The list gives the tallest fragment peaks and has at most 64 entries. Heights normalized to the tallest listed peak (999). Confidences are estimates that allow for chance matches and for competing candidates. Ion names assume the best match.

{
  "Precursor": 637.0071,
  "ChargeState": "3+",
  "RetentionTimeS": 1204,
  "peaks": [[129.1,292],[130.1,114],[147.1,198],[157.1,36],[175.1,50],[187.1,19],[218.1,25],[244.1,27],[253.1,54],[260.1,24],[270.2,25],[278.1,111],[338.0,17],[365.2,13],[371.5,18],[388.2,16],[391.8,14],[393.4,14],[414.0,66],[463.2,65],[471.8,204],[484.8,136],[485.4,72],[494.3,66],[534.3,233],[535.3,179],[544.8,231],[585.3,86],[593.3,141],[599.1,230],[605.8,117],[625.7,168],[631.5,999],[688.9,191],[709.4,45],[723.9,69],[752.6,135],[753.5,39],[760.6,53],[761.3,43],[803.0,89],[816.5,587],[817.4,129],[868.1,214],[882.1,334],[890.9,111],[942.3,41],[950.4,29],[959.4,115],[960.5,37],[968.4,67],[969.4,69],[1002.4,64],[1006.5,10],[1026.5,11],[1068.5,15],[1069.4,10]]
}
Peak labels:
- y_1-H2O, 129.1
- y_1, 147.1
- b_2-NH3, 253.1
- y_2-H2O, 260.1
- b_2, 270.2
- y_2, 278.1
- y_4, 463.2
- b_8++, 485.4
- b_9-H2O++ or b_14+++, 544.8
- y_10++, 599.1
- y_11-H2O++, 625.7
- b_12++, 723.9
- b_13++, 752.6
- b_14++, 816.5
- b_15++, 882.1
- b_8, 969.4
- y_9, 1068.5
- y_9 isotope, 1069.4
Assignment: LREEIAEQHRALGQMK
Match probability: 99%
Theoretical neutral mass: 1908.0000 Da; Intensity explained: 41%; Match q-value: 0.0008; Order taken from the database: L1-R2, E3-A6, H9-L12

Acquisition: The proteins were cleaved with trypsin. Measured on Orbitrap Fusion (HCD). Fragments were measured at unit resolution, so match them within 0.5 m/z.